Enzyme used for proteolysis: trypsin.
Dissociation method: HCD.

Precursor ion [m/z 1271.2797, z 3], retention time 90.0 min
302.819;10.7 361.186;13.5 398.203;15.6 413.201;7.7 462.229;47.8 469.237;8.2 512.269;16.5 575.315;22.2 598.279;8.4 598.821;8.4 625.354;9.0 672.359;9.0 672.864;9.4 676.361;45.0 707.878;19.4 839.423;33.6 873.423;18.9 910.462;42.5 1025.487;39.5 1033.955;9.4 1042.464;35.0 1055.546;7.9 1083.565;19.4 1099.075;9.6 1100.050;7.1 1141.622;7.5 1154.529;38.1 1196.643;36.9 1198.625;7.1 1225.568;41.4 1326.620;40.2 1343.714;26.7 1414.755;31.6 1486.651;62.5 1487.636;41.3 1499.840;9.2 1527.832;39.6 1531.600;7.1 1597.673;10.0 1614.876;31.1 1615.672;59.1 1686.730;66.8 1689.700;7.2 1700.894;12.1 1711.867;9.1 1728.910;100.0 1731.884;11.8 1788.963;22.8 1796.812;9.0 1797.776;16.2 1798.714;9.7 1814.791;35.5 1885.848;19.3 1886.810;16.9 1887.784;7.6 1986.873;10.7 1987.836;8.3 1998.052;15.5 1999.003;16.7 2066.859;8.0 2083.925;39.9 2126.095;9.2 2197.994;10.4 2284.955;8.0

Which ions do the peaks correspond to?
1728.910 [b16]; 1686.730 [y15]; 1486.651 [y13]; 1615.672 [y14]; 462.229 [y4]; 676.361 [y6]; 910.462 [y8]; 1225.568 [y11]; 1326.620 [y12]; 2083.925 [y19]; 1527.832 [b14]; 1025.487 [y9]; 1154.529 [y10]; 1196.643 [b11]; 1814.791 [y16]; 1042.464 [y19^2]; 839.423 [y7]; 1414.755 [b13]; 1614.876 [b15]; 1343.714 [b12]; 575.315 [y5]; 1083.565 [b10]; 707.878 [b13^2]; 1885.848 [y17]; 873.423 [b8]; 1797.776 [y16-NH3]; 398.203 [internal PTAQ]; 1998.052 [b19]; 361.186 [y3]; 1986.873 [y18]; 2197.994 [y20]; 1597.673 [y14-H2O]; 1099.075 [b21^2]; 672.864 [b12^2 13C]; 1033.955 [y19-NH3^2]; 2126.095 [b20]; 1499.840 [a14]; 1711.867 [b16-NH3]; 672.359 [b12^2]; 598.821 [b11^2]; 598.279 [internal PTAQAE]; 469.237 [internal PTAQA]

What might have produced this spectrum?
AMASINERPIIFALSNPTAQAEC(+57.02)TAEDAYTLTEGR
Match confidence: very high